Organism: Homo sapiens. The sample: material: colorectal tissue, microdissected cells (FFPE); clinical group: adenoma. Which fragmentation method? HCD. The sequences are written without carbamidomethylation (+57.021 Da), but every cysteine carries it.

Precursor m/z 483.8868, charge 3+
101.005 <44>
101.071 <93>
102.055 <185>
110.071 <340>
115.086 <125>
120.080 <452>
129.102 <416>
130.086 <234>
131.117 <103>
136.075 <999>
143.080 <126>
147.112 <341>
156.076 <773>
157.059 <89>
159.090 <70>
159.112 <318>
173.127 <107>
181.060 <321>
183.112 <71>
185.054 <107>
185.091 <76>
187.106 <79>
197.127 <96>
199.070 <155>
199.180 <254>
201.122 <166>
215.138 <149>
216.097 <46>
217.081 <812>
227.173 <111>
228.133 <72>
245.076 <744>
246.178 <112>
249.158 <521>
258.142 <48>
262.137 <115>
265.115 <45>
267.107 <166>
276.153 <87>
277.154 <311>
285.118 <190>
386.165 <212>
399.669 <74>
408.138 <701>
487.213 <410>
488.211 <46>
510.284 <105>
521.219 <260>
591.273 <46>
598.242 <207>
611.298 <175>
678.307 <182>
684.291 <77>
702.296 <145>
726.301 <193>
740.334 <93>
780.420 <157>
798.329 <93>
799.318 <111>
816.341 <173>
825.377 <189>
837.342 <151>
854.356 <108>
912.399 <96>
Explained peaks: 156.076 y1; 285.118 y2; 386.165 y3; 487.213 y4; 702.296 y6; 816.341 y7; 245.076 b2; 408.138 b3; 521.219 b4; 267.107 y2-H2O; 598.242 y5-NH3; 684.291 y6-H2O; 798.329 y7-H2O; 799.318 y7-NH3; 399.669 y7-H2O 2+; 912.399 y8-NH3; 217.081 a2; 199.180 int LI-CO; 216.097 int SQ; 227.173 int LI; 228.133 int IN; 249.158 int YL-CO; 277.154 int YL; 101.071 imm. Q; 102.055 imm. E; 110.071 imm. H; 136.075 imm. Y
Plausible peptides: {"DEYLINSQTTEH": 0.99}
Mods: none
Monoisotopic mass: 1448.6420 Da
Organism: Homo sapiens
Measured neutral mass: 1448.639 Da